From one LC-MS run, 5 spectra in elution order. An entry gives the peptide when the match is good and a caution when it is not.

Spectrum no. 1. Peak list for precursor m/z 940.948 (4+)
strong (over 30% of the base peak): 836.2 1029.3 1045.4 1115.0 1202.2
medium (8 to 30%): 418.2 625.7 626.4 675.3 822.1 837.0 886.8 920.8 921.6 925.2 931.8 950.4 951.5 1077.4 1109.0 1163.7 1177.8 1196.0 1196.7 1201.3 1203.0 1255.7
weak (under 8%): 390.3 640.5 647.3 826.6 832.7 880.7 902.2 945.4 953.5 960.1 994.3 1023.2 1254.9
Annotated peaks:
- 950.4: y(10)
- 625.7: y(13)++ +SGR
- 826.6: y(17)++
- 960.1: y(20)++ +PP[Oxidation]G
- 640.5: y(20)+++
- 1115.0: y(34)+++
- 418.2: b(2) +[TMT6plex]-GM
- 675.3: b(5) +P[Oxidation]GS
- 390.3: a(2)
- 647.3: a(5)
- 1077.4: y(33)+++ or b(31)-H2O+++
- 951.5: y(10) 13C
Leading candidate: [TMT6plex]-GMP[Oxidation]GSP[Oxidation]GGP[Oxidation]GSDGK[TMT6plex]PGPP[Oxidation]GSQGESGRP[Oxidation]GPP[Oxidation]GPSGPR
Certainty: 0.20
Alternatives: [TMT6plex]-GMP[Oxidation]GSP[Oxidation]GGP[Oxidation]GSDGK[TMT6plex]P[Oxidation]GPPGSQGESGRP[Oxidation]GPP[Oxidation]GPSGPR - 0.05; [TMT6plex]-GMP[Oxidation]GSP[Oxidation]GGPGSDGK[TMT6plex]P[Oxidation]GP[Oxidation]PGSQGESGRP[Oxidation]GPP[Oxidation]GPSGPR - 0.05
The fragments leave the site open.

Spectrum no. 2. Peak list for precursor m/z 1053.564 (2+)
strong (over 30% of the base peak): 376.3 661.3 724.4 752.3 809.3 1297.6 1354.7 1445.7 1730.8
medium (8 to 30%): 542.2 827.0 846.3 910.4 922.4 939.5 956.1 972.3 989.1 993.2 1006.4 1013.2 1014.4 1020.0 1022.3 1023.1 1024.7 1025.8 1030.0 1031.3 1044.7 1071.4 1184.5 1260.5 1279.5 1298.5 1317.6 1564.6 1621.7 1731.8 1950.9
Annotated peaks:
- 376.3: y(1) +K[TMT6plex]
- 661.3: y(4) +P[Oxidation]GD
- 846.3: y(6) +GQ
- 1014.4: y(8) +PA
- 1071.4: y(9) +G
- 1184.5: y(10) +P[Oxidation]
- 1297.6: y(11) +P[Oxidation]
- 1354.7: y(12) +G
- 1564.6: y(14) +PI
- 1621.7: y(15) +G
- 910.4: y(17)++ +PT
- 542.2: b(4)
- 752.3: b(6) +PI
- 809.3: b(7) +G
- 922.4: b(8) +P[Oxidation]
- 1260.5: b(12)
- 1317.6: b(13) +G
- 1445.7: b(14) +Q
- 1730.8: b(17) +P[Oxidation]GD
- 1279.5: y(11)-H2O
- 724.4: a(6)
- 1044.7: prec-H2O++
- 1298.5: y(11) 13C
- 1731.8: b(17) 13C
Leading candidate: [TMT6plex]-GPTGPIGP[Oxidation]P[Oxidation]GPAGQP[Oxidation]GDK[TMT6plex]
Certainty: 0.75

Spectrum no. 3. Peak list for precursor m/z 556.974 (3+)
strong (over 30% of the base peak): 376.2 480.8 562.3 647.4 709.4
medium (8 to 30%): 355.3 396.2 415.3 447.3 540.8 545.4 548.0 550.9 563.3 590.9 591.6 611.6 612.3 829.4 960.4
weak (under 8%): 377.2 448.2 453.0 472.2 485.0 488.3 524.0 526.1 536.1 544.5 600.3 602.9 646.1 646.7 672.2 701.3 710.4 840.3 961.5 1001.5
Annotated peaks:
- 376.2: y(1) +K[TMT6plex]
- 447.3: y(2) +A
- 562.3: y(3) +D
- 709.4: y(4) +F
- 355.3: y(4)++
- 840.3: y(5) +M
- 472.2: b(2) +[TMT6plex]-EL
- 701.3: b(4) +TQ
- 829.4: b(5) +Q
- 415.3: b(5)++
- 960.4: b(6) +M
- 480.8: b(6)++
- 611.6: b(8)++ +FD
- 647.4: b(9)++ +A
- 602.9: b(8)-H2O++
- 545.4: b(7)-H2O++ or a(3)
- 550.9: prec-H2O+++
- 377.2: y(1) 13C
- 448.2: y(2) 13C
- 563.3: y(3) 13C
- 710.4: y(4) 13C
- 961.5: b(6) 13C
Leading candidate: [TMT6plex]-ELTQQMFDAK[TMT6plex]
Certainty: 0.99
Modified residues: a TMT 6/10/11-plex tag on the N-terminus and a TMT 6/10/11-plex tag on K10
Stretches of unproven order: E1-L2, T3-Q4

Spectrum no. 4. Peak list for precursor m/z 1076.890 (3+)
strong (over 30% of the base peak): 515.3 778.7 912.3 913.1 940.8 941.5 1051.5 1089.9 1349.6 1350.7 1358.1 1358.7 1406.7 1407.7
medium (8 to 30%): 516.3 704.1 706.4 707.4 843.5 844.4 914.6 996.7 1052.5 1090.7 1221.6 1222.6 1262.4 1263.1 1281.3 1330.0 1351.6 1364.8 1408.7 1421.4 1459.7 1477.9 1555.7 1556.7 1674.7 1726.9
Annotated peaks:
- 706.4: y(6)
- 843.5: y(7) +H
- 914.6: y(8) +A
- 1555.7: y(15)
- 778.7: y(15)++
- 912.3: y(18)++ +PP[Oxidation]G
- 940.8: y(19)++ +G
- 1089.9: y(22)++ +GLQ
- 1358.1: y(28)++
- 515.3: b(3) +[TMT6plex]-GLD
- 1051.5: b(9)
- 1221.6: b(11) +GL
- 1349.6: b(12) +Q
- 1406.7: b(13) +G
- 704.1: b(13)++
- 1262.4: b(25)++
- 516.3: b(3) 13C
- 707.4: y(6) 13C
- 844.4: y(7) 13C
- 1052.5: b(9) 13C
- 1222.6: b(11) 13C
- 1350.7: b(12) 13C
- 1407.7: b(13) 13C
Leading candidate: [TMT6plex]-GLDGPP[Oxidation]GPDGLQGPP[Oxidation]GPP[Oxidation]GTSSVAHGFLITR
Certainty: 0.30

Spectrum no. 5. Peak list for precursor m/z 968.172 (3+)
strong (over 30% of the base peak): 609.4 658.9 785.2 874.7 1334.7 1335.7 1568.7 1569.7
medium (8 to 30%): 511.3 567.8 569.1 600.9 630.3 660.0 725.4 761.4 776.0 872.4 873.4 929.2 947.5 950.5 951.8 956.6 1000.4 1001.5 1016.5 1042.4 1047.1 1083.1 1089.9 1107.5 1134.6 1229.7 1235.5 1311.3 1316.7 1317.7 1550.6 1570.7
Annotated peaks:
- 725.4: y(4)
- 872.4: y(5) +M[Oxidation]
- 1000.4: y(6) +Q
- 1568.7: y(11)
- 785.2: y(11)++
- 630.3: b(4)
- 950.5: b(6) +YR[Deamidated]
- 511.3: b(7)++ +A
- 1134.6: b(8) +L
- 567.8: b(8)++
- 1235.5: b(9) +T
- 1334.7: b(10) +V
- 951.8: b(15)++
- 1016.5: b(16)++ +Q
- 1089.9: b(17)++ +M[Oxidation]
- 776.0: y(11)-H2O++
- 1316.7: b(10)-H2O
- 658.9: b(10)-H2O++
- 873.4: y(5) 13C
- 1001.5: y(6) 13C
- 1317.7: b(10)-H2O 13C
- 1335.7: b(10) 13C
- 1569.7: y(11) 13C
Leading candidate: [TMT6plex]-GSQQYR[Deamidated]ALTVPELTQQM[Oxidation]FDSK[TMT6plex]
Certainty: 0.90
Modified residues: a TMT 6/10/11-plex tag on the N-terminus, citrullination on R6, oxidation on M17 and a TMT 6/10/11-plex tag on K21
Stretches of unproven order: G1-Q4, Y5-R6, P11-Q15, F18-K21

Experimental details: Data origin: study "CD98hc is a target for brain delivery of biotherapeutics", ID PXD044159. Organism of origin: Homo sapiens. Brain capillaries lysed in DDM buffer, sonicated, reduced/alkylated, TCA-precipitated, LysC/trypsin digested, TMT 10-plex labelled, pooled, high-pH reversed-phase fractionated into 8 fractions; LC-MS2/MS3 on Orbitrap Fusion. The sample was digested using trypsin. Acquired on Orbitrap Fusion with CID. Fragment tolerance: 0.5 m/z.